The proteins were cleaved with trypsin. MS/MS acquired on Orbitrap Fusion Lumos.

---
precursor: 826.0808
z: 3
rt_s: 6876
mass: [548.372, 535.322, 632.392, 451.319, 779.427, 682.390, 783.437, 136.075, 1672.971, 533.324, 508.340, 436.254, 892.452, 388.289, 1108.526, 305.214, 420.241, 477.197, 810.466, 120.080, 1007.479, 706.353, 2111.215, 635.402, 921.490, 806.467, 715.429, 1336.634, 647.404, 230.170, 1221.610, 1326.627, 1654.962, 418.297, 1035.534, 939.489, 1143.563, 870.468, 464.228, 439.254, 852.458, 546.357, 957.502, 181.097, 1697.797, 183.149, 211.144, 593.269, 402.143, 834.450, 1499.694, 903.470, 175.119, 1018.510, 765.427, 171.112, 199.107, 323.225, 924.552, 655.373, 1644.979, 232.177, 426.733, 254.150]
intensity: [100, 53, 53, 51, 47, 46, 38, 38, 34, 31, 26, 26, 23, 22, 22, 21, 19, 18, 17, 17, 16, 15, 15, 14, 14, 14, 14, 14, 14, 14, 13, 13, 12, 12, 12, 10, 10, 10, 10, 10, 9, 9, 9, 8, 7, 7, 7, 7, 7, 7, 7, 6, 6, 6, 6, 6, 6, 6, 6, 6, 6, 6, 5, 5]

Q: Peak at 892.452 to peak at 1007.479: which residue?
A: Delta = 115.027; match: aspartate (D) (residue mass 115.027).

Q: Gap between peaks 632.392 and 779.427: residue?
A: The gap is 147.035, which matches methionine (M) with oxidation, residue mass 147.035.

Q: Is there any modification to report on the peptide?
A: Yes (a TMTpro tag on the N-terminus and oxidation on M4).

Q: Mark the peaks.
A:
m/z 175.119: y1
m/z 464.228: y4
m/z 593.269: y5
m/z 706.353: y6
m/z 892.452: y8
m/z 1007.479: y9
m/z 1108.526: y10
m/z 1221.610: y11
m/z 1336.634: y12
m/z 1499.694: y13
m/z 1697.797: y15
m/z 420.241: b1
m/z 533.324: b2
m/z 632.392: b3
m/z 779.427: b4
m/z 715.429: b4-CH4SO
m/z 477.197: PTYD internal
m/z 136.075: immonium Y
m/z 305.214: whole tag

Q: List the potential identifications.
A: (+304.21)-DIVM(+15.99)PTYDLTDSVLETMGR
Probability: 99%
Probably mixed in: (+304.21)-IQTYLESTK(+304.21)PIIDLYEEM(+15.99)GK(+304.21), 4+, precursor 825.71. Ions: y1 451.319, y2 508.340, b2 546.357, b3 647.404, y3 655.373, b4 810.466, b9 1672.971, b13 2111.215